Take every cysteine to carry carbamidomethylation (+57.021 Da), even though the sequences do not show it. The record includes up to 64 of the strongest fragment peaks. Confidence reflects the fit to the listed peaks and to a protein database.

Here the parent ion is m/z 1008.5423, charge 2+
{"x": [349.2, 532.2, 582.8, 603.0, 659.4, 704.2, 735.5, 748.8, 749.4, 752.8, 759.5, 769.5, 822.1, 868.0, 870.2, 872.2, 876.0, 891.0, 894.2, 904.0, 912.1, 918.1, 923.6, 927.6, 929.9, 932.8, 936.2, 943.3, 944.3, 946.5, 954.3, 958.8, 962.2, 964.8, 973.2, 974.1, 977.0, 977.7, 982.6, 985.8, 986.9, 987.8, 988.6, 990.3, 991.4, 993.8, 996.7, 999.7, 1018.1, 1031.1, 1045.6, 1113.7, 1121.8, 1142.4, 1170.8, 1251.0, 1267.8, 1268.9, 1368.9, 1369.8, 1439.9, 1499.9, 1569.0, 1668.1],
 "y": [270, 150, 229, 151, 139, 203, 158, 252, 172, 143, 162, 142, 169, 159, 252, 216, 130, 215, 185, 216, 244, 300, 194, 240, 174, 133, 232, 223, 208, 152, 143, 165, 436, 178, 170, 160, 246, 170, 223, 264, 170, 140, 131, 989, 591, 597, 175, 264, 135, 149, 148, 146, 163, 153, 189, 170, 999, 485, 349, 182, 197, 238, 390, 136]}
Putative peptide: NYAVEATPGNLKQLELQK
Estimated confidence: 0.99
Chemical formula: C89H146N24O29; Matched intensity: 28%; Taxon: Staphylococcus aureus; Observed mass: 2015.070 Da; Order not shown by the fragments: N1-Y2, N10-L14, E15-K18
Assigned peaks:
349.2 → b3
749.4 → b7
870.2 → y16²⁺
982.6 → y8-NH3
1113.7 → y9
1170.8 → y10
1267.8 → y11
1268.9 → y11 M+1
1368.9 → y12
1369.8 → y12 M+1
1439.9 → y13
1499.9 → b14
1569.0 → y14
1668.1 → y15

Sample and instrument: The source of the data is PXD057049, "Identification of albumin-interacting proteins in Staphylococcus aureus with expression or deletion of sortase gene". Source organism: Staphylococcus aureus. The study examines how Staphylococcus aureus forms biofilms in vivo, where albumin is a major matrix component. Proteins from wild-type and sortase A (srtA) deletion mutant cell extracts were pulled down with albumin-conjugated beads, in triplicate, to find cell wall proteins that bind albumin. Experimental condition: genotype: wild type; treatment: albumin bait; extract: albumin pull-down. Proteins were digested with trypsin. Instrument used: LTQ Orbitrap Elite. Fragmentation used: CID. Low-resolution MS/MS; allow 0.5 m/z on fragment masses.